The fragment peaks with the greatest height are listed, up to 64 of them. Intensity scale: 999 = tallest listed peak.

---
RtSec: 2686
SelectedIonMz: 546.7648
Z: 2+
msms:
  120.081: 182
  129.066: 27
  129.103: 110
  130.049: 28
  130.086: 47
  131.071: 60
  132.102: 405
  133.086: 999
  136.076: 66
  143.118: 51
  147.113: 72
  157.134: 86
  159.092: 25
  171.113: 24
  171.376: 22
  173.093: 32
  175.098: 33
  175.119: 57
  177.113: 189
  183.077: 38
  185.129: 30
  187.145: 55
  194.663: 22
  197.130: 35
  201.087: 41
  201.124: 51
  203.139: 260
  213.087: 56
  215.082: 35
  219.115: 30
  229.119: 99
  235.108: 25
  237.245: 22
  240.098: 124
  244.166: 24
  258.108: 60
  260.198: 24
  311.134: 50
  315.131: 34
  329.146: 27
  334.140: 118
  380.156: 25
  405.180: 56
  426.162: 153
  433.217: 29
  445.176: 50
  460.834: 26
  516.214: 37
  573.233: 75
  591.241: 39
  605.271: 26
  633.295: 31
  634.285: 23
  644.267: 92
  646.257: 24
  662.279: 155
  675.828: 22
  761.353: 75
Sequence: EQADFAVEAL
ID confidence: firm
Modifications: none; Calculated monoisotopic mass: 1091.5135 Da; Mass error: +1.4 ppm; Explained intensity: 42%; Bonds covered: 7 of 9; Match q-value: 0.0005; Observed mass: 1091.515 Da; Order taken from the database: E1-Q2, D4-F5
Fragment assignments:
mz,ion
120.081,imm F
132.102,y1
185.129,y2-H2O
203.139,y2
240.098,b2-H2O
258.108,b2
311.134,b3-H2O
315.131,internal-QAD
329.146,b3
334.140,internal-ADF
405.180,internal-ADFA
426.162,b4-H2O
573.233,b5-H2O
591.241,b5
634.285,a6
644.267,b6-H2O
662.279,b6
761.353,b7

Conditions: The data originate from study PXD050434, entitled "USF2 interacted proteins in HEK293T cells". Sample from Homo sapiens. Sample conditions: strain: HEK293T; material: cells; genotype: overexpression of GFP-USF2; treatment: GFP-Trap pull-down (bait GFP-USF2); extract: GFP-Trap eluate. Enzyme: trypsin. Measured on Orbitrap Exploris 240 (HCD).